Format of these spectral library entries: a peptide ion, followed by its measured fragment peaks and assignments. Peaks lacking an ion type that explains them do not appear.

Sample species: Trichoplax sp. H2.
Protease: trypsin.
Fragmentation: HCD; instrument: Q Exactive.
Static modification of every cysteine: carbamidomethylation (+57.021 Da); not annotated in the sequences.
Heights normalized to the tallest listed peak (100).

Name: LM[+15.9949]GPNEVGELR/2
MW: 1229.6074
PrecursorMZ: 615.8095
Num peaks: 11
86.097 100 immonium L/I
102.055 15 immonium E
175.119 37 y1
197.128 34 b2-CH4SO
261.126 41 b2
288.204 13 y2
457.237 16 y8(2+)
474.267 45 y4
573.333 15 y5
913.469 13 y8
970.487 84 y9
Chance of being right: 0.99

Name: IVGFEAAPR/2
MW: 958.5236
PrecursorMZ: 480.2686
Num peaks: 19
70.066 13 immonium P
72.081 18 immonium V
84.045 6 immonium E-H2O
86.097 100 immonium L/I
102.055 12 immonium E
120.081 56 immonium F
129.102 21 int(VG-CO)
157.097 1 int(VG)
158.092 1 y1-NH3
175.119 13 y1
185.165 40 a2
213.159 13 b2
255.145 3 y2-NH3
270.181 1 b3
272.172 1 y2
414.244 8 y4
543.289 7 y5
690.358 1 y6
747.377 19 y7
Chance of being right: 0.99

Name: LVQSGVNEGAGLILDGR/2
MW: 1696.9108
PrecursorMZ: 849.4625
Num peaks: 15
185.165 69 a2
213.159 48 b2
216.098 23 int(QS)
232.140 100 y2
341.218 18 b3
347.168 20 y3
372.188 13 int(VQSG)
460.252 48 y4
573.337 25 y5
734.380 24 y15-H2O(2+)
743.441 22 y7
871.499 75 y9
1114.584 79 y11
1213.652 15 y12
1357.709 90 y14
Chance of being right: 0.99